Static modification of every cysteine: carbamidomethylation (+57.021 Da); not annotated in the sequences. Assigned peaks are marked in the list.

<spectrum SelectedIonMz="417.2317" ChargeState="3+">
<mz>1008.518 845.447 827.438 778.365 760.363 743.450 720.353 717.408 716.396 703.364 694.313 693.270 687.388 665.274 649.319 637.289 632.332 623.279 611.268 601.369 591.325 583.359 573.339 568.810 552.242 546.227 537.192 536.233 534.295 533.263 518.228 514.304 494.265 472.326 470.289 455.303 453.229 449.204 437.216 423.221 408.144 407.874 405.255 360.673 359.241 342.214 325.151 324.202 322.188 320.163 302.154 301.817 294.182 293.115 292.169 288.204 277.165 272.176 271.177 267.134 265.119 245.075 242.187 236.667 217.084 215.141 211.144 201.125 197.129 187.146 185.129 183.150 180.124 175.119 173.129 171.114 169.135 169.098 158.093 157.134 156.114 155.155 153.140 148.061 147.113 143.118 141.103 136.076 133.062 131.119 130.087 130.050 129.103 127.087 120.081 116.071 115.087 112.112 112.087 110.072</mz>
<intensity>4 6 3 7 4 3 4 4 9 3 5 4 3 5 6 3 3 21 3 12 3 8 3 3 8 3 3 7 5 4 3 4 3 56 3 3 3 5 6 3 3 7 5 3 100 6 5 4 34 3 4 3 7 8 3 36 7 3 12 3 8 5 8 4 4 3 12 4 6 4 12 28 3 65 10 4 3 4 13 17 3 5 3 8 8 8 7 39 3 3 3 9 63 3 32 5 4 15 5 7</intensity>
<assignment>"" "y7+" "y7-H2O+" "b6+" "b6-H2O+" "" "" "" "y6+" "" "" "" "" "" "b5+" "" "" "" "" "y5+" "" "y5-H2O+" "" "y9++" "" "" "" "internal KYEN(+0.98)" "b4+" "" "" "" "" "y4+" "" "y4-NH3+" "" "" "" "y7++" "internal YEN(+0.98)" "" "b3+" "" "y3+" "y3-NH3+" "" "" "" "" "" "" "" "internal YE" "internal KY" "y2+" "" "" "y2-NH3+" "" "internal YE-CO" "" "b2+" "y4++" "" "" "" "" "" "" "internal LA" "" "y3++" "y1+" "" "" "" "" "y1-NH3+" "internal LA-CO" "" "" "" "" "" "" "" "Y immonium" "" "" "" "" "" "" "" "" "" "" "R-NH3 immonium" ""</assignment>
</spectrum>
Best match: LKYEN(+0.98)ELALR
Assignment confidence: almost certain
Alternatives: none in contention
Molecular formula: C56H92N14O18
Calculated mass: 1248.6714 Da
Precursor error: +1.5 ppm
Share of listed intensity explained: 50%
Cleavages seen: 9 of 9
Order not shown by the fragments: none

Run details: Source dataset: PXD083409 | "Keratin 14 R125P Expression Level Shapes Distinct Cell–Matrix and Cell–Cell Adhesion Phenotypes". The sample material stems from Homo sapiens. The sample: material: integrin adhesion complexes from keratinocytes; time: 72 h culture; extract: DTBP-crosslinked integrin adhesion complex isolation, in-gel trypsin digestion. The protease used was trypsin. The data come from Q Exactive HF.